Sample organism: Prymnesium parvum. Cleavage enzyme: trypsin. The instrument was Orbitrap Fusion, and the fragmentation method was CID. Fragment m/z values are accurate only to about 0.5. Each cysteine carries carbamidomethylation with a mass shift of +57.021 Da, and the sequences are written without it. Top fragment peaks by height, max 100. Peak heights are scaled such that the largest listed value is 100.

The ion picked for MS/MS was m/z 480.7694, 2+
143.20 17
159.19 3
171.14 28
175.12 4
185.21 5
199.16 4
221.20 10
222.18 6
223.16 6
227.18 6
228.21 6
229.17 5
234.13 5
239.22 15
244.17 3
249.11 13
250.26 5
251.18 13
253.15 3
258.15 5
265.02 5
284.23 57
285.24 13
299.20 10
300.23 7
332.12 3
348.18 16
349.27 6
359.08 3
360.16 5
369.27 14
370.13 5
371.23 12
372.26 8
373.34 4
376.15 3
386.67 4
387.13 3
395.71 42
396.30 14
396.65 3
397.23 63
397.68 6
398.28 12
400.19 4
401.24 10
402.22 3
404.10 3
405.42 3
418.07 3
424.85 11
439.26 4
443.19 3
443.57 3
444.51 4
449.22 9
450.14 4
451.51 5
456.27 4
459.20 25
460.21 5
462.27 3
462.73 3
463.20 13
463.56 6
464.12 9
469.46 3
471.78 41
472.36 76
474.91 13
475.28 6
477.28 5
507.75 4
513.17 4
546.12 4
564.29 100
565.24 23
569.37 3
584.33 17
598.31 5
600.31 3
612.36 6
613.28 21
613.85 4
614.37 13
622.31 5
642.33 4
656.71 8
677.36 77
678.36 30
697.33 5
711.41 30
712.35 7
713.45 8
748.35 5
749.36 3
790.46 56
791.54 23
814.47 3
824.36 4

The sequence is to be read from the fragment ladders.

The 2+ precursor at m/z 480.7694 corresponds to a neutral mass of 959.524 Da.

In the y series, reading runs from the C-terminus and begins at water plus a proton (19.018):
y2 234.13: +215.11 = perhaps K/Q + S, or N + T (order unknown)
y3 348.18: +114.05 = N
y4 477.28: +129.10 = E
y5 564.29: +87.01 = S
y6 677.36: +113.07 = L/I
y7 790.46: +113.10 = L/I
Interval from the last y ion to the full peptide (MH+): 170.07 = perhaps A + V, or G + L/I (order unknown)

Reading the b ions from the N-terminus, with a proton (1.007) as the start:
b2 171.14: +170.13 = perhaps A + V, or G + L/I (order unknown)
b3 284.23: +113.09 = L/I
b4 397.23: +113.00 = L/I
b6 613.28: +216.05 = perhaps D + T, or E + S (order unknown)
b8 814.47: +201.19 = perhaps N + S (order unknown)
Going from the last b ion to the whole peptide (MH+ minus water): 128.05 = K/Q

From b 814.47, y 234.13 and the neutral mass: 87.06 = S

Reading, N- to C-terminus: (170.13 Da)LLSENS(K/Q) (unresolved stretches are given as masses). L stands for leucine or isoleucine, which have the same mass.

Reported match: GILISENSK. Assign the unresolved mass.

Gap 170.13 -> GI (170.106)
The whole peptide comes to 959.529 Da, against 959.524 measured.

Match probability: 0.99
Assignments:
y5: 564.29
y6: 677.36
b4: 397.23
b3: 284.23
y7: 790.46
y7(2+): 395.71
parent-H2O(2+): 471.78
y6+i: 678.36
b2: 171.14
y4-H2O: 459.20
y7+i: 791.54
y5+i: 565.24
b6: 613.28
a2: 143.20
y3: 348.18
y4(2+): 239.22
a4: 369.27
y2: 234.13
y4: 477.28
b8: 814.47